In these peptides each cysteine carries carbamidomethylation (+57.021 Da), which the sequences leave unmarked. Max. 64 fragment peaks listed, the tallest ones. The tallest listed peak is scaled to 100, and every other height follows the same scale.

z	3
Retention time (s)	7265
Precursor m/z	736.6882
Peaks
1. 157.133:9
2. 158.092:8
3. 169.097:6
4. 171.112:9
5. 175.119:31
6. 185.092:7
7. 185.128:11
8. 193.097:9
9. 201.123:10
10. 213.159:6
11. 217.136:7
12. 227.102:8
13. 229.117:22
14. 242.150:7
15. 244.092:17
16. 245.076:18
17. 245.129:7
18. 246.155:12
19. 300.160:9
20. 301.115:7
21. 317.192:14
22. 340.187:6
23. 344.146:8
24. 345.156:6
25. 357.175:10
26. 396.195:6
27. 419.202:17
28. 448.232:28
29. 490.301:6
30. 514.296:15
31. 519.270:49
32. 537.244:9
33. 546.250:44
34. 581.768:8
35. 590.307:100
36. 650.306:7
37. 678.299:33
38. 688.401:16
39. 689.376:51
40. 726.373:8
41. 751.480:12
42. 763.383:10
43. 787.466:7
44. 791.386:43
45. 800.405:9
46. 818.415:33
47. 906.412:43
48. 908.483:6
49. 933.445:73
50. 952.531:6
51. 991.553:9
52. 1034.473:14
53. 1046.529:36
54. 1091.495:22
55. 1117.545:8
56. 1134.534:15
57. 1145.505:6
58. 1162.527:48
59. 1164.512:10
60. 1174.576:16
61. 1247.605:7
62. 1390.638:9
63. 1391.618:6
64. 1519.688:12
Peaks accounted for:
  175.119 y1
  246.155 y2
  317.192 y3
  448.232 y4
  519.270 y5
  590.307 y6
  689.376 y7
  818.415 y8
  933.445 y9
  1046.529 y10
  1174.576 y12
  419.202 b3
  678.299 b5
  791.386 b6
  396.195 b6(2+)
  906.412 b7
  1034.473 b8
  1091.495 b9
  546.250 b9(2+)
  1162.527 b10
  581.768 b10(2+)
  1390.638 b12
  1519.688 b13
  158.092 y1-NH3
  800.405 y8-H2O
  537.244 b9-H2O(2+)
  1145.505 b10-NH3
  650.306 a5
  1134.534 a10
  157.133 AL-CO internal
  171.112 VA internal
  185.128 AL internal
  201.123 LD-CO internal
  217.136 ML-CO internal
  229.117 LD internal
  242.150 GAL internal
  244.092 DQ internal
  245.076 DE internal
  245.129 ML internal
  301.115 DQG internal
  344.146 DEV internal
  345.156 AAMA internal
  357.175 LDQ internal
Likeliest peptide: RFDQMLDQGALDEVAAMAAR
Match confidence: confident
Chemical formula: C92H150N28O31S2
Monoisotopic mass: 2207.0463 Da
Explained intensity: 84%
Backbone bonds with an ion: 16 of 19
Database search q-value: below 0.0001
From protein: tRNA dimethylallyltransferase (miaA, Q5LSV5)
Species: Ruegeria pomeroyi

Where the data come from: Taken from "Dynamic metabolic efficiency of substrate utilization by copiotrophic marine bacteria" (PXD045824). The study covers Alteromonas macleodii and Ruegeria pomeroyi DSS-3. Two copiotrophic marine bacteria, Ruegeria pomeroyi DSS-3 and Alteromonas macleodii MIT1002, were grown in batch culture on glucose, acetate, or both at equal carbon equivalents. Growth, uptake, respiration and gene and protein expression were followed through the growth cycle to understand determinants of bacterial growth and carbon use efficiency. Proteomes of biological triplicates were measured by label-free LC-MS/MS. Sample conditions: strain: DSS-3; material: cells; medium: acetate. Enzymatic digestion was performed using trypsin. The instrument in this experiment was Orbitrap Fusion.